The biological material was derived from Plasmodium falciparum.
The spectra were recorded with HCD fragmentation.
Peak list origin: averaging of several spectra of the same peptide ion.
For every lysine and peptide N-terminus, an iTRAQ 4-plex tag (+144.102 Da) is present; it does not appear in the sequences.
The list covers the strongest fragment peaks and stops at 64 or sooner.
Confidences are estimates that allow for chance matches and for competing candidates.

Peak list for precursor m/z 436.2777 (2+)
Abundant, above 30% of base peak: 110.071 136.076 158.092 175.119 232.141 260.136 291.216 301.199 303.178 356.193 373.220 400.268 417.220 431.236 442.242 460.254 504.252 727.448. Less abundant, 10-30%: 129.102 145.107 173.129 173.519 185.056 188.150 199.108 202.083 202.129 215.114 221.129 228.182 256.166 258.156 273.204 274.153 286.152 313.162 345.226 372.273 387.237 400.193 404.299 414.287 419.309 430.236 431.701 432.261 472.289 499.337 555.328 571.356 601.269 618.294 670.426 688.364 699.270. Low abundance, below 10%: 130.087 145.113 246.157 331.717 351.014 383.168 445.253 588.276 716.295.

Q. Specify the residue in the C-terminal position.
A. That is arginine (R).

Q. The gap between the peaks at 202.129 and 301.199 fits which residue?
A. The gap amounts to 99.070; the matching residue is valine (V) at residue mass 99.068.

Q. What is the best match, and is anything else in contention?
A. GVVVPTR (99%)

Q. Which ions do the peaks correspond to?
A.
145.107	cleaved tag
158.092	y1-NH3
175.119	y1
202.129	b1
258.156	y2-H2O
273.204	a2
301.199	b2
356.193	y3-NH3
372.273	a3
373.220	y3
400.268	b3
472.289	y4
499.337	b4
571.356	y5
670.426	y6